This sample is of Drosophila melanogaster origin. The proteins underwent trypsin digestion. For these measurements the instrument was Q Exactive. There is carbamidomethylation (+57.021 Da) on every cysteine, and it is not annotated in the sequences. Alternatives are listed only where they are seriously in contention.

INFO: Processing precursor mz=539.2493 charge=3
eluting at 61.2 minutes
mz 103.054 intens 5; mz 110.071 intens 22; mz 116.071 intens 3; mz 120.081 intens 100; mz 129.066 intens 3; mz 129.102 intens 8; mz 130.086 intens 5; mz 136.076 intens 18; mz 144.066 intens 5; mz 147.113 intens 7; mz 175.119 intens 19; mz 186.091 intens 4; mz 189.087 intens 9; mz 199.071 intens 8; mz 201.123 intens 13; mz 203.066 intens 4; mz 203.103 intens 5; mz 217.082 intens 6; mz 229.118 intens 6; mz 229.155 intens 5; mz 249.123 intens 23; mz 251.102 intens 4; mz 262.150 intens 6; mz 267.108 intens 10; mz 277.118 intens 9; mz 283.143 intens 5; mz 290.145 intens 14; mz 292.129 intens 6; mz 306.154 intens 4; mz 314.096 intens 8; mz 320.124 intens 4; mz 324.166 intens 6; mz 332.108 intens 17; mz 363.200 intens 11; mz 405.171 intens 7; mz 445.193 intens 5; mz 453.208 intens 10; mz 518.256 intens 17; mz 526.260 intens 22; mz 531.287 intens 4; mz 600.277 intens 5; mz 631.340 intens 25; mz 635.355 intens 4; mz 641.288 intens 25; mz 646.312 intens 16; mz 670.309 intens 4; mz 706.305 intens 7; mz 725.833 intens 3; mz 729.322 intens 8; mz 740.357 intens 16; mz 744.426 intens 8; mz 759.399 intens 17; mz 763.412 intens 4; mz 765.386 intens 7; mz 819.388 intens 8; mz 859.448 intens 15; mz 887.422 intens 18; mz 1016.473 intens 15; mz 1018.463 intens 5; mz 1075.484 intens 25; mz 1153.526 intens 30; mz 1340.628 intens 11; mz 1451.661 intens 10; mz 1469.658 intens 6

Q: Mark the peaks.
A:
* 175.119 = y1 +R
* 262.150 = y2 +S
* 363.200 = y3 +T
* 526.260 = y4 +Y
* 641.288 = y5 +D
* 740.357 = y6 +V
* 887.422 = y7 +F
* 1016.473 = y8 +E
* 1153.526 = y9 +H
* 670.309 = y11^2 +SV
* 277.118 = b2 +FE
* 600.277 = b5 +SVH
* 729.322 = b6 +E
* 1451.661 = y12-NH3
* 725.833 = y12-H2O^2
* 249.123 = a2
* 189.087 = internal TS
* 267.108 = internal HE
* 306.154 = internal SVH-H2O
* 324.166 = internal SVH
* 453.208 = internal ESVH
* 110.071 = imm. H
* 120.081 = imm. F
* 136.076 = imm. Y

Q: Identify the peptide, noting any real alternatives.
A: FESVHEFVDYTSR
Conf.: 99%
Further peaks fit a co-eluting peptide: DTDLLLDDR/2 at m/z 538.27, with b2 217.082, y2 290.145, b3 332.108, y3 405.171, b4 445.193, y4 518.256, y5 631.340, y6 744.426, y7 859.448